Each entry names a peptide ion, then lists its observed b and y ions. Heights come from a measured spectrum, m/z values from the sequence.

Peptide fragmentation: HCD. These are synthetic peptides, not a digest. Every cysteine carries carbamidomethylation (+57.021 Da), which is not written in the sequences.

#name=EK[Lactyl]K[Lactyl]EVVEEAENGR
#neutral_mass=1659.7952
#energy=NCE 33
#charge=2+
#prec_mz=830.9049
mass,Height,ion
175.119,0.15,y1+
232.140,0.07,y2+
330.166,0.52,b2+
346.183,0.18,y3+
429.234,0.29,b6++
475.226,0.10,y4+
530.282,0.25,b3+
546.263,0.31,y5+
558.277,0.05,b8++
659.325,0.06,b4+
675.306,0.32,y6+
758.393,0.03,b5+
804.348,0.69,y7+
903.417,1.00,y8+
1002.485,0.65,y9+
1131.528,0.72,y10+
1331.644,0.58,y11+
$$$$

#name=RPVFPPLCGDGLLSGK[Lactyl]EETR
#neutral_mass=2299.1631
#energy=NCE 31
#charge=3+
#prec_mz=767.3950
mass,Height,ion
175.119,0.33,y1+
276.167,0.15,y2+
299.179,0.31,b5++
347.705,0.07,b6++
353.230,0.16,b3+
367.688,0.06,y5++
396.198,0.05,y6++
405.209,0.08,y3+
439.714,0.16,y7++
496.256,0.19,y8++
500.298,0.62,b4+
512.773,0.05,b9++
534.252,0.06,y4+
581.309,0.06,y10++
667.333,0.01,y12++
694.404,0.01,b6+
711.882,0.01,b13++
734.368,0.08,y5+
747.349,0.05,y13++
783.909,0.05,b15++
791.389,0.49,y6+
807.488,0.32,b7+
878.421,1.00,y7+
900.943,0.09,y16++
948.488,0.09,b17++
991.505,0.55,y8+
1013.009,0.05,b18++
1024.012,0.06,y18++
1024.540,0.10,b9+
1161.611,0.10,y10+
1196.588,0.03,b11+
1276.638,0.08,y11+
1333.659,0.08,y12+
1493.690,0.01,y13+
$$$$

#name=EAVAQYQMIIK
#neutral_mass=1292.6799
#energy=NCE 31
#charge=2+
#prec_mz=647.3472
mass,Height,ion
147.113,0.41,y1+
201.087,1.00,b2+
260.197,0.24,y2+
300.155,0.28,b3+
371.193,0.09,b4+
373.281,0.09,y3+
398.225,0.05,y6++
462.255,0.01,y7++
497.773,0.04,y8++
504.321,0.19,y4+
547.307,0.01,y9++
582.826,0.01,y10++
632.380,0.10,y5+
662.314,0.02,b6+
795.443,0.39,y6+
921.413,0.02,b8+
923.502,0.21,y7+
994.539,0.41,y8+
1034.498,0.03,b9+
1093.607,0.11,y9+
1164.645,0.02,y10+
$$$$

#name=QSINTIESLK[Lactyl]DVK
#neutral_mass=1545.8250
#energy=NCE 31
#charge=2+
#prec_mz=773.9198
mass,Height,ion
147.113,1.00,y1+
216.098,0.60,b2+
246.181,0.36,y2+
329.182,0.40,b3+
361.208,0.23,y3+
443.225,0.10,b4+
544.273,0.07,b5+
561.324,0.34,y4+
609.832,0.03,y10++
666.374,0.01,y11++
674.408,0.18,y5+
761.440,0.43,y6+
890.483,0.90,y7+
986.515,0.01,b9+
1003.567,0.45,y8+
1104.615,0.28,y9+
1186.631,0.02,b10+
1218.658,0.64,y10+
1331.742,0.14,y11+
1418.774,0.02,y12+
$$$$

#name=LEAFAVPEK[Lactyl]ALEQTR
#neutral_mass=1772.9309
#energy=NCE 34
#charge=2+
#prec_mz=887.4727
mass,Height,ion
175.119,0.62,y1+
243.134,0.17,b2+
314.171,0.10,b3+
404.225,0.05,y3+
461.239,0.10,b4+
532.277,0.25,b5+
631.345,0.13,b6+
646.352,0.03,y5+
857.440,0.30,b8+
1057.556,1.00,b9+
1128.594,0.04,b10+
1242.669,0.10,y10+
1531.812,0.07,y13+
$$$$

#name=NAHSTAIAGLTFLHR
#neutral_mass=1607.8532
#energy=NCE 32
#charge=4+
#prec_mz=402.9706
mass,Height,ion
156.593,0.01,y2++
175.119,0.39,y1+
186.087,0.02,b2+
213.135,0.04,y3++
286.669,0.06,y4++
291.635,0.01,b6++
305.512,0.06,y8+++
312.178,0.53,y2+
337.193,0.54,y5++
348.177,0.02,b7++
393.735,0.62,y6++
410.178,0.09,b4+
412.206,0.11,b9++
422.245,0.50,y7++
425.262,0.56,y3+
457.764,0.69,y8++
475.265,0.03,y13+++
511.226,0.19,b5+
514.306,0.17,y9++
549.825,0.02,y10++
572.330,0.61,y4+
582.263,0.84,b6+
673.378,1.00,y5+
695.347,0.18,b7+
766.384,0.02,b8+
823.406,0.01,b9+
843.484,0.17,y7+
914.521,0.10,y8+
936.490,0.01,b10+
1027.605,0.01,y9+
1098.642,0.01,y10+
$$$$

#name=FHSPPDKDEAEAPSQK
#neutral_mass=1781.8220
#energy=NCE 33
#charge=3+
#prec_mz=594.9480
mass,Height,ion
147.113,0.12,y1+
230.132,0.01,y4++
275.171,0.05,y2+
285.135,1.00,b2+
341.153,0.01,b6++
362.203,0.05,y3+
372.167,0.28,b3+
459.256,0.37,y4+
462.714,0.03,b8++
469.219,0.01,b4+
530.293,0.18,y5+
551.772,0.03,y10++
562.754,0.01,b10++
627.275,0.02,b11++
657.812,0.11,y12++
659.336,0.11,y6+
662.794,0.03,b12++
681.299,0.02,b6+
706.339,0.49,y13++
730.373,0.14,y7+
749.855,0.25,y14++
859.416,0.06,y8+
924.421,0.01,b8+
974.443,0.11,y9+
1102.537,0.04,y10+
1217.564,0.03,y11+
1253.543,0.01,b11+
1314.617,0.17,y12+
1324.580,0.02,b12+
$$$$

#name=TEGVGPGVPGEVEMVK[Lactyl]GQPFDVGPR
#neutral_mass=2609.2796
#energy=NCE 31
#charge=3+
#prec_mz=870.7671
mass,Height,ion
175.119,0.16,y1+
231.098,0.14,b2+
272.172,0.10,y2+
288.119,0.14,b3+
329.193,0.32,y3+
387.187,0.16,b4+
394.208,0.19,y7++
428.262,0.40,y4+
444.209,0.04,b5+
541.262,0.03,b6+
543.289,0.18,y5+
586.807,0.01,y10++
598.283,0.09,b7+
636.341,0.07,y11++
690.357,0.13,y6+
697.352,0.46,b8+
766.382,0.04,y13++
787.410,1.00,y7+
848.417,0.01,b17++
908.949,0.02,y16++
915.468,0.15,y8+
957.475,0.14,y17++
972.490,0.95,y9+
980.468,0.09,b11+
1035.520,0.01,y19++
1079.537,0.08,b12+
1112.557,0.01,y21++
1162.091,0.02,y22++
1172.606,0.44,y10+
1190.602,0.01,y23++
1208.579,0.16,b13+
1255.123,0.01,y24++
1271.674,0.12,y11+
1339.620,0.04,b14+
1402.715,0.07,y12+
1438.688,0.05,b15+
1531.757,0.01,y13+
1638.804,0.01,b16+
1695.826,0.01,b17+
1823.884,0.01,b18+
$$$$

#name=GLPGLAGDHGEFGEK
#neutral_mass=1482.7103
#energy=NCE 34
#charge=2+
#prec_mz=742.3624
mass,Height,ion
147.113,0.60,y1+
171.113,0.02,b2+
268.166,0.62,b3+
276.155,0.23,y2+
333.177,1.00,y3+
509.308,0.03,b6+
1151.548,0.16,b12+
1208.569,0.09,b13+
1337.612,0.09,b14+
$$$$

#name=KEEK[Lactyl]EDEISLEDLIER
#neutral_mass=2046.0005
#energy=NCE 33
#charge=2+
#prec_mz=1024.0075
mass,Height,ion
175.119,1.00,y1+
387.187,0.23,b3+
530.330,0.54,y4+
645.357,0.46,y5+
974.515,0.70,y8+
1087.599,0.54,y9+
1216.642,0.25,y10+
1460.712,0.37,y12+
$$$$

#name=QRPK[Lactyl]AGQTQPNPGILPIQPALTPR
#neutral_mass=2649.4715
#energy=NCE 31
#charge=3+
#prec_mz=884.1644
mass,Height,ion
175.119,0.19,y1+
272.172,0.09,y2+
285.167,0.12,b2+
327.190,0.03,b5++
327.700,0.01,y6++
355.701,0.02,b6++
373.219,0.01,y3+
391.730,0.02,y7++
419.730,0.01,b7++
486.303,0.01,y4+
496.798,0.11,y9++
534.283,0.02,b9++
553.340,0.09,y10++
557.341,0.02,y5+
582.336,0.03,b4+
639.831,0.03,b11++
653.373,0.02,b5+
654.393,0.25,y6+
686.919,0.19,y13++
688.357,0.05,b12++
716.868,0.06,b13++
773.410,0.09,b14++
782.452,0.07,y7+
792.467,0.03,y15++
829.952,0.01,b15++
838.453,0.10,b7+
878.479,0.11,b16++
895.536,0.08,y8+
939.501,0.08,b8+
992.589,1.00,y9+
1067.559,0.42,b9+
1105.673,0.30,y10+
1218.757,0.05,y11+
1278.655,0.07,b11+
1372.831,0.12,y13+
1432.729,0.01,b13+
1583.927,0.10,y15+
1658.897,0.05,b15+
1998.113,0.01,y19+
$$$$

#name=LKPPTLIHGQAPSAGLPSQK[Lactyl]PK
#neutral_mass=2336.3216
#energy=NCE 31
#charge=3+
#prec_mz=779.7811
mass,Height,ion
147.113,0.30,y1+
242.186,0.38,b2+
244.166,0.31,y2+
339.239,0.01,b3+
378.716,0.15,y6++
444.282,0.15,y3+
479.298,0.06,b9++
499.287,0.08,y9++
572.340,0.03,y4+
591.330,0.25,y11++
626.848,0.01,y12++
719.388,0.39,y14++
756.425,0.61,y6+
787.918,0.04,y15++
844.460,0.09,y16++
869.509,0.02,y7+
900.567,0.01,b8+
926.531,0.24,y8+
997.568,0.08,y9+
1000.052,0.08,y19++
1048.579,1.00,y20++
1084.600,0.07,y10+
1156.684,0.03,b11+
1181.652,0.16,y11+
1252.690,0.09,y12+
1411.806,0.01,b14+
1437.770,0.01,y14+
1574.828,0.02,y15+
$$$$

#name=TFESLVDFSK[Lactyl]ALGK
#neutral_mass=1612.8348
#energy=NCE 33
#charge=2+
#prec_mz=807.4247
mass,Height,ion
147.113,0.15,y1+
204.134,0.35,y2+
249.123,1.00,b2+
317.218,0.28,y3+
378.166,0.25,b3+
388.255,0.35,y4+
465.198,0.15,b4+
575.329,0.01,y10++
578.282,0.06,b5+
588.372,0.18,y5+
649.319,0.05,b11++
675.404,0.28,y6+
734.372,0.07,b13++
792.377,0.02,b7+
822.472,0.35,y7+
937.499,0.82,y8+
1036.567,0.75,y9+
1149.651,0.18,y10+
1236.683,0.35,y11+
1365.726,0.23,y12+
$$$$

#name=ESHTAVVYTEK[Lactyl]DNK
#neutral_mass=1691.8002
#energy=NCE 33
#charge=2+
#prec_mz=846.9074
mass,Height,ion
147.113,0.37,y1+
261.156,1.00,y2+
354.141,0.54,b3+
376.183,0.29,y3+
455.188,0.42,b4+
526.226,0.36,b5+
576.299,0.32,y4+
625.294,0.32,b6+
724.362,0.19,b7+
806.389,0.26,y6+
969.452,0.48,y7+
1068.521,0.37,y8+
1167.589,0.37,y9+
1238.626,0.15,y10+
1339.674,0.15,y11+
$$$$